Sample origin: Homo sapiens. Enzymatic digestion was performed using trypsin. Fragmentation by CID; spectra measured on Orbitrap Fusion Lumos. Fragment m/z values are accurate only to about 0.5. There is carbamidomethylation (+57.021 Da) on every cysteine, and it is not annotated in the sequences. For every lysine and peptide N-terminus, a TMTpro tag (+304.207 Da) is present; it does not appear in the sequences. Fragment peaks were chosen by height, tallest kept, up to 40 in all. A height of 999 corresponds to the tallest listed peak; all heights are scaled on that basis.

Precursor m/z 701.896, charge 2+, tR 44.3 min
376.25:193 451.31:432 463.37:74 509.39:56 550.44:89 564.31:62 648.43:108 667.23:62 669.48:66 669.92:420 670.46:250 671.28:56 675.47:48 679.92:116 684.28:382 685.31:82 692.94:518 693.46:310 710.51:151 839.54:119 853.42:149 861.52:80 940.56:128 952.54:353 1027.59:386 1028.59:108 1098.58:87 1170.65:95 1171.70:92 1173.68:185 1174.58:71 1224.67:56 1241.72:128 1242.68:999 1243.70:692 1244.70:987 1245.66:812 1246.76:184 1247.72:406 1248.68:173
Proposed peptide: ASTECVK (very high)
Monoisotopic mass: 1401.7783 Da
Intensity explained: 29%
Cleavages seen: 6 of 6
Species: Homo sapiens
Precursor neutral mass: 1401.777 Da
Marked peaks: b1+ 376.25, y1+ 451.31, b2+ 463.37, y2+ 550.44, b3+ 564.31, b4-H2O+ 675.47, p-H2O++ 692.94, y3+ 710.51, y4+ 839.54, b5+ 853.42, y5+ 940.56, b6+ 952.54, y6+ 1027.59, y6+ iso1 1028.59